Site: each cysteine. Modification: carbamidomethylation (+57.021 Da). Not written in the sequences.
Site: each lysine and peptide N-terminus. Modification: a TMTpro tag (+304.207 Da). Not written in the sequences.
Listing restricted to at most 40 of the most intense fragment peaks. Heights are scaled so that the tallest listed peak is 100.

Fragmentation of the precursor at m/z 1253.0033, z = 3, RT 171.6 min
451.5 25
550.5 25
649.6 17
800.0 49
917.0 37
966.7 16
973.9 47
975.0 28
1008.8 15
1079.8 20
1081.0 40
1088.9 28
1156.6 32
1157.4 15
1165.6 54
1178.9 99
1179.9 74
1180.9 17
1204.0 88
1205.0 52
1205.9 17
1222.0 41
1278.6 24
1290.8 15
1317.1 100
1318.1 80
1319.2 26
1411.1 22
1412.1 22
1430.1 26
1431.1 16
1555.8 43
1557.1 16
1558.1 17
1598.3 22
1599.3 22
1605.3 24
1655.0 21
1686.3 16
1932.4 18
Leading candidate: DAFLEQAVSYQQFVDNPAIIDDPNLVVK
How sure: 0.99
PTMs: only the fixed ones
Chemical formula: C159[13C]14H268N36[15N]4O52
Precursor mass error: -0.7 ppm
Matched intensity: 70%
Organism: Homo sapiens
Order taken from the database: D1-Q6, S9-Y10, Q12-N16, P17-A18, P23-L25
Peak labels:
451.5 25 y(1)
550.5 25 y(2)
649.6 17 y(3)
800.0 49 unassigned
917.0 37 unassigned
966.7 16 unassigned
973.9 47 y(6)
975.0 28 y(6) isotope
1008.8 15 b(6)
1079.8 20 b(7)
1081.0 40 b(16)++
1088.9 28 y(7)
1156.6 32 unassigned
1157.4 15 unassigned
1165.6 54 y(18)++
1178.9 99 b(8)
1179.9 74 b(8) isotope
1180.9 17 unassigned
1204.0 88 y(8)
1205.0 52 y(8) isotope
1205.9 17 unassigned
1222.0 41 unassigned
1278.6 24 unassigned
1290.8 15 unassigned
1317.1 100 y(9)
1318.1 80 y(9) isotope
1319.2 26 unassigned
1411.1 22 b(10)-H2O
1412.1 22 y(10)-H2O or b(10)-NH3
1430.1 26 y(10)
1431.1 16 y(10) isotope
1555.8 43 unassigned
1557.1 16 b(11)
1558.1 17 b(11) isotope
1598.3 22 y(12)
1599.3 22 y(12) isotope
1605.3 24 unassigned
1655.0 21 unassigned
1686.3 16 unassigned
1932.4 18 unassigned

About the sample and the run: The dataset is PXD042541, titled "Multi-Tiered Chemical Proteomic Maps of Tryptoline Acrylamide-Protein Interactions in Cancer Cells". The sample originates from Homo sapiens. Experimental condition: strain: Ramos; material: cells. Digest: trypsin. The spectra were recorded with CID fragmentation. Fragments were measured at unit resolution, so match them within 0.5 m/z.